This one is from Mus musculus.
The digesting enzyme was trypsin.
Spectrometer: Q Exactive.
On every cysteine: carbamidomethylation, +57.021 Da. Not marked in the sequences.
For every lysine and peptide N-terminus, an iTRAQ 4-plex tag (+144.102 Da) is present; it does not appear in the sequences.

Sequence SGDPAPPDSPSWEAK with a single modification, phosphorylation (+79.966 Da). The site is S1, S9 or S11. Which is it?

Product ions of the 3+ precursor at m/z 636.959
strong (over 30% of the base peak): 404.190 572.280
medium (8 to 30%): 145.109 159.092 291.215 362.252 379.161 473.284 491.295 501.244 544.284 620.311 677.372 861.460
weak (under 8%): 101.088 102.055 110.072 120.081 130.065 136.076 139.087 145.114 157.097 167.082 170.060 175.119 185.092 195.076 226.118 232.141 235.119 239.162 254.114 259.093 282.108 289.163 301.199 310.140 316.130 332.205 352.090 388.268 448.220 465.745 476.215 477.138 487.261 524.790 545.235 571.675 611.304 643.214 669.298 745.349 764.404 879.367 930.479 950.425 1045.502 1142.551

S9, not S11, is consistent with y5 at 764.404 and y6 at 861.460. ion(s): b2 at 289.163, b3 at 404.190 and b4 at 501.244 | fits: S9 | does not fit: S1. The modification is on S9: SGDPAPPDS[+79.9663]PSWEAK.

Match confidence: 99%
Fragment assignments: {"imm. E": 102.055, "cleaved tag": 145.109, "int PS-CO": 157.097, "imm. W": 159.092, "int PS-H2O": 167.082, "int PS": 185.092, "b1": 232.141, "b2": 289.163, "y1": 291.215, "int PPD": 310.140, "int WE": 316.130, "int S[+79.9663]PS": 352.090, "y2": 362.252, "b3": 404.190, "y7-H3PO4++": 465.745, "y3-H2O": 473.284, "int PPDS[+79.9663]": 477.138, "y3": 491.295, "b4": 501.244, "a5": 544.284, "b5": 572.280, "y10-H3PO4++": 620.311, "y10++": 669.298, "y4": 677.372, "y5": 764.404, "y6": 861.460, "y7-H3PO4": 930.479, "b9-H3PO4": 950.425, "y8-H3PO4": 1045.502, "y9-H3PO4": 1142.551}